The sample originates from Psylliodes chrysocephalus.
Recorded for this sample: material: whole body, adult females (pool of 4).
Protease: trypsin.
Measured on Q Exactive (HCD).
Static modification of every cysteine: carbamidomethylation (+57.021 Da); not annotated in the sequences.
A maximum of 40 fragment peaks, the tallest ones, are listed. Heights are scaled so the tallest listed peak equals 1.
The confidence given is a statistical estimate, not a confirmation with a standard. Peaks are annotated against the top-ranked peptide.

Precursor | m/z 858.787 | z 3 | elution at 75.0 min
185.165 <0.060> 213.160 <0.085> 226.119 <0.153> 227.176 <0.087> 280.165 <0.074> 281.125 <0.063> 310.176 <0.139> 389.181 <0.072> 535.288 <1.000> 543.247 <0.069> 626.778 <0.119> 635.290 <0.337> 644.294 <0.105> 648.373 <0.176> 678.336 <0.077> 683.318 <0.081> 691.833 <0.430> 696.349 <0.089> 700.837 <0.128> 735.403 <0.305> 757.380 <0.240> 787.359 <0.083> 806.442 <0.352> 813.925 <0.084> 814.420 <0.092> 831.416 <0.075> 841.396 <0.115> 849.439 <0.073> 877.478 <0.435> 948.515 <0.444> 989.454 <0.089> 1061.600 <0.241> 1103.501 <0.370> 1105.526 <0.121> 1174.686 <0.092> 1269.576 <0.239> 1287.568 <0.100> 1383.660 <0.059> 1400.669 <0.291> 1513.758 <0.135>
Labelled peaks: y2 +YK 310.18, y4 +PQ 535.29, y5 +L 648.37, y6 +S 735.40, y7 +A 806.44, y8 +A 877.48, y9 +A 948.52, y10 +L 1061.60, y11 +I 1174.69, b7 787.36, b9 +TT 989.45, b10 +N 1103.50, b12++ +PS 644.29, b13 +L 1400.67, b13++ 700.84, b14 +I 1513.76, b14++ 757.38, b15++ +L 813.93, b16++ +A 849.44, b10-H2O++ 543.25, b12-H2O 1269.58, b12-H2O++ 635.29, b13-H2O++ 691.83, PQ internal 226.12, LI internal 227.18, PQY internal 389.18, b15++ M+1 814.42
What it could be:
1. [Gln->pyro-Glu]-QYKPTDATTNPSLILAAASLPQYK (99%)
Modifications: cyclisation to pyroglutamate on the N-terminus
Formula: C117H184N28O37
Calculated mass: 2573.3377 Da
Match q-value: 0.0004
From protein: Transaldolase (PSYICH_LOCUS2941, A0A9P0CM88)
Location: 36-59
Protein's organism: Psylliodes chrysocephalus
Observed mass: 2573.339 Da